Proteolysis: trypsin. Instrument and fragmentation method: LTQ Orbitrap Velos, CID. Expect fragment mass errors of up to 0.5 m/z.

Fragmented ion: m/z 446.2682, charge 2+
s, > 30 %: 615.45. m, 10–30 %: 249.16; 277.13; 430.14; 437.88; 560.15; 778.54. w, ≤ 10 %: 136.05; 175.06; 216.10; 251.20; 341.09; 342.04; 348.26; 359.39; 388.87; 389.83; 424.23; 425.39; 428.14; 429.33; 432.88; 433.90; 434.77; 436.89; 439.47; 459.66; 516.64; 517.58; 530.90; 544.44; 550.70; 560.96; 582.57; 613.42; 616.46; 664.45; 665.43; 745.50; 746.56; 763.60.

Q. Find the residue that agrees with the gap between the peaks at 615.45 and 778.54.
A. Delta = 163.09; match: tyrosine (Y) (residue mass 163.06).

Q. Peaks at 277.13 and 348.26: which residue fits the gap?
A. The peaks are 71.13 apart, matching alanine (A) with residue mass 71.04.

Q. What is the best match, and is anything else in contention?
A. IYAGQVIK
Match probability: 99%

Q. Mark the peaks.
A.
y6 615.45
a2 249.16
b2 277.13
y7 778.54
y5 544.44
y6 M+1 616.46
b7 745.50
b3 348.26
immonium Y 136.05
b7 M+1 746.56

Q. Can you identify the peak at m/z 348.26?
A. The peak at m/z 348.26 is the ion b3, which here means the first 3 residues (IYA), charge 1+.